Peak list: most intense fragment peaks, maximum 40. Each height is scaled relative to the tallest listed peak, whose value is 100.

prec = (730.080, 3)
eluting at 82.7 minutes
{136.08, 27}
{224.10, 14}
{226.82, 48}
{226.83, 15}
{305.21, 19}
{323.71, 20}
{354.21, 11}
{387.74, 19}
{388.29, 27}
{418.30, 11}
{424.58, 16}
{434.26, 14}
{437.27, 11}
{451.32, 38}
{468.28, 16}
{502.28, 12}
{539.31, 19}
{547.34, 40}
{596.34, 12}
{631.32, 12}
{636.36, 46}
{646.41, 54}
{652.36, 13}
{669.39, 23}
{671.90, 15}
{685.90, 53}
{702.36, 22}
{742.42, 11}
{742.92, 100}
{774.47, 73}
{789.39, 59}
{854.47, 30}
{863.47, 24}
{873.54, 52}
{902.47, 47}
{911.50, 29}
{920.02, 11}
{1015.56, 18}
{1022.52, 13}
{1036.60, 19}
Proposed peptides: {"(+304.21)-ELVQVYLQNQW(+31.99)K(+304.21)": "high"}
Matched intensity: 37%
From protein: ABC transporter, substrate binding protein (appA, Q6ML31)
Taxon: Bdellovibrio bacteriovorus
Order not shown by the fragments: L7-Q8, N9-Q10
Peak annotations: [(774.47, "b4"), (646.41, "b3"), (873.54, "b5"), (547.34, "b2"), (451.32, "y1"), (911.50, "y4"), (136.08, "immonium Y"), (669.39, "y2"), (1036.60, "b6"), (305.21, "tag ion"), (434.26, "b1"), (652.36, "y2-17"), (1022.52, "y5-17")]

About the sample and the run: The protease used was trypsin. Recorded on Orbitrap Fusion Lumos.